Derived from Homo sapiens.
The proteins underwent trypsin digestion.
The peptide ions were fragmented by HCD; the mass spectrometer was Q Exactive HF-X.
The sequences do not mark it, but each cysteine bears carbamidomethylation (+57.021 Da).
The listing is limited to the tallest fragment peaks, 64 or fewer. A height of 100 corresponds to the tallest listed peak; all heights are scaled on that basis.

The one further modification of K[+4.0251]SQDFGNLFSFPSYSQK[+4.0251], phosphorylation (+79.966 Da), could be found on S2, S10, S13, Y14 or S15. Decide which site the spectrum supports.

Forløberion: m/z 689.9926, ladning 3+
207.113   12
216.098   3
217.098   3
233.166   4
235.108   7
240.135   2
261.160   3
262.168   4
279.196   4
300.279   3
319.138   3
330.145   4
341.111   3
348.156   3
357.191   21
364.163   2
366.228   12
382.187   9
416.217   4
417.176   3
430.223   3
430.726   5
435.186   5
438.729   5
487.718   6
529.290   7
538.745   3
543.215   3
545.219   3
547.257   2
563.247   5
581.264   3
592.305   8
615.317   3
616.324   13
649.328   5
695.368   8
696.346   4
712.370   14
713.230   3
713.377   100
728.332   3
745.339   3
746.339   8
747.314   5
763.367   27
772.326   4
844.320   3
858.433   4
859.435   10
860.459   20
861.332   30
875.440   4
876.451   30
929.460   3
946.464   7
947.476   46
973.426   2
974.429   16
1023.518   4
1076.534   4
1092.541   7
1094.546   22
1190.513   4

Localized to S2: K[+4.0251]S[+79.9663]QDFGNLFSFPSYSQK[+4.0251]. With the modification on S2 there is a fit to y8+ at 947.476, b8+ at 974.429 and y9+ at 1094.546; with it on S10 there is not. A modification at S2 accounts for y6+ at 713.377, y8+ at 947.476 and y9+ at 1094.546, whereas one at S13 does not. The ion evidence from y6+ at 713.377, y8+ at 947.476 and y9+ at 1094.546 matches a modified S2 and not a modification on Y14.

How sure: 0.99
Identified fragments:
internal FS-CO 207.113
internal SQ 216.098
internal FS-H2O 217.098
internal LF-CO 233.166
internal FS 235.108
internal LF 261.160
y2-NH3+ 262.168
y2+ 279.196
internal FGN 319.138
internal PSY-H2O 330.145
internal PSY 348.156
y6++ 357.191
y3+ 366.228
b7-H3PO4++ 382.187
y7++ 430.726
internal PSYS 435.186
b8-H3PO4++ 438.729
b8++ 487.718
y4+ 529.290
b4+ 543.215
internal PSYSQ 563.247
b5-H3PO4+ 592.305
y5+ 616.324
b6-H3PO4+ 649.328
y6-H2O+ 695.368
y6-NH3+ 696.346
y6+ 713.377
b7-H3PO4+ 763.367
b7-NH3+ 844.320
b8-H3PO4+ 876.451
y8-H2O+ 929.460
y8+ 947.476
b8+ 974.429
b9-H3PO4+ 1023.518
y9-H2O+ 1076.534
y9+ 1094.546
b10-H2O+ 1190.513